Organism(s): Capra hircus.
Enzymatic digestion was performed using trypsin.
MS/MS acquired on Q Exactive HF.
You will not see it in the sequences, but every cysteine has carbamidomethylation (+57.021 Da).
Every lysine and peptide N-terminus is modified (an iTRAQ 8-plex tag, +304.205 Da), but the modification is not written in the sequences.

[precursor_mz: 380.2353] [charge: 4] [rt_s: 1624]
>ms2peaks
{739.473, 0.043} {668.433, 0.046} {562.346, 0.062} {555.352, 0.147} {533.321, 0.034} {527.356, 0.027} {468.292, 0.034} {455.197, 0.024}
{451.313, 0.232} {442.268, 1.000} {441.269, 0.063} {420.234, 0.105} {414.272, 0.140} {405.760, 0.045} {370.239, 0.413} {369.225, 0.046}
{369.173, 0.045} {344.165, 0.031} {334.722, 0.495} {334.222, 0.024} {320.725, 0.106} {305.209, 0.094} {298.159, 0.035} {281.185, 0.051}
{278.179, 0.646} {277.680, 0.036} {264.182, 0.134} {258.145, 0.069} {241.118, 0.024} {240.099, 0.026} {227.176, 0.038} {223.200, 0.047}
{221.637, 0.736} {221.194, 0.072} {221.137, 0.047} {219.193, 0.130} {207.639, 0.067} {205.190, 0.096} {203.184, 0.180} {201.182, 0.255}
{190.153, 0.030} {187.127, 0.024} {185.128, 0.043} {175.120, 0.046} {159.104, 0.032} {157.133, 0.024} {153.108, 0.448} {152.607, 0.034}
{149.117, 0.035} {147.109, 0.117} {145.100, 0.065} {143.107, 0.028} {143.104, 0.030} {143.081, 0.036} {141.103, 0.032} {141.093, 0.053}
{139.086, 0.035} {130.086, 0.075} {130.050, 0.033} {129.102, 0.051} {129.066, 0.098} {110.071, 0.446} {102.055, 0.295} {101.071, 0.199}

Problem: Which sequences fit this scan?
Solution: HILAAEQK
Confidence: 0.98
Alternative assignments: none

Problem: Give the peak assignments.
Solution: immonium Q at 101.071 | immonium E at 102.055 | immonium H at 110.071 | internal-AA at 143.081 | internal-LA-CO at 157.133 | internal-LA at 185.128 | b1(2+) at 221.637 | b2(2+) at 278.179 | tag ion at 305.209 | b3(2+) at 334.722 | b4(2+) at 370.239 | b5(2+) at 405.760 | a1 at 414.272 | b1 at 442.268 | y1 at 451.313 | a2 at 527.356 | b2 at 555.352 | y2-NH3 at 562.346 | b3 at 668.433 | b4 at 739.473

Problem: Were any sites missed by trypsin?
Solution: None were missed.

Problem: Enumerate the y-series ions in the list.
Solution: y1.

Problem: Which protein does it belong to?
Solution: Exocyst complex component 5 (A0A8C2NWX0), residues 543 to 550 (shared; other genes: 4).